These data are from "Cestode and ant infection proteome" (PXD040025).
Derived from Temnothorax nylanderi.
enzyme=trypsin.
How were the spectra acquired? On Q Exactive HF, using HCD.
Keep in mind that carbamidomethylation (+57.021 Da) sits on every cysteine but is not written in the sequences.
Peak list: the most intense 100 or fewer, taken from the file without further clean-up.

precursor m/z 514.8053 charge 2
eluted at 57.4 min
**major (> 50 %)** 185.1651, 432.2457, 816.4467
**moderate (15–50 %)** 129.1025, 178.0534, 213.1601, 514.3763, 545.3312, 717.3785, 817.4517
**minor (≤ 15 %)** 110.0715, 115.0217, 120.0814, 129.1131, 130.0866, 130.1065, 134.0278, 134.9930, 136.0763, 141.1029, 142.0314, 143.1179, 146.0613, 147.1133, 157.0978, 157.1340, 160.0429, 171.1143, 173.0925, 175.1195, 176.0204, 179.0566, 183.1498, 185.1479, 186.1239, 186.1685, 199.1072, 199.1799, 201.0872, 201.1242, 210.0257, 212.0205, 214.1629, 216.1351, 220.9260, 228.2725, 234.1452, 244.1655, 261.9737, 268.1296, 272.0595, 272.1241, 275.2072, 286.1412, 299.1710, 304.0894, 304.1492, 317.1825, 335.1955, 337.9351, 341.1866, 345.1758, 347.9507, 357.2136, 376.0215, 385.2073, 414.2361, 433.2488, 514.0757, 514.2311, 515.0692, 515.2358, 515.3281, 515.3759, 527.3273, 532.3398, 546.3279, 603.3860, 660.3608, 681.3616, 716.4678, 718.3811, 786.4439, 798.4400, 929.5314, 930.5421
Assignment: VIVGDLPTSK
How sure: 0.99
PTMs: none | Theoretical neutral mass: 1027.5914 Da | From protein: 3-hydroxyacyl-CoA dehydrogenase type-2 (DBV15_02979, A0A4V3S7K9)
Fragment ions:
129.1025,y1-H2O
130.0866,y1-NH3
130.1065,y1-H2O M+1
147.1133,y1
157.0978,int(VG)
171.1143,int(PT-CO)
185.1651,a2
186.1685,a2 M+1
199.1072,int(PT)
213.1601,b2
214.1629,b2 M+1
216.1351,y2-H2O
234.1452,y2
272.1241,int(VGD)
286.1412,int(GDL)
317.1825,y3-H2O
335.1955,y3
385.2073,int(IVGD)
414.2361,y4-H2O
432.2457,y4
433.2488,y4 M+1
545.3312,y5
660.3608,y6
717.3785,y7
718.3811,y7 M+1
798.4400,y8-H2O
816.4467,y8
817.4517,y8 M+1
929.5314,y9
930.5421,y9 M+1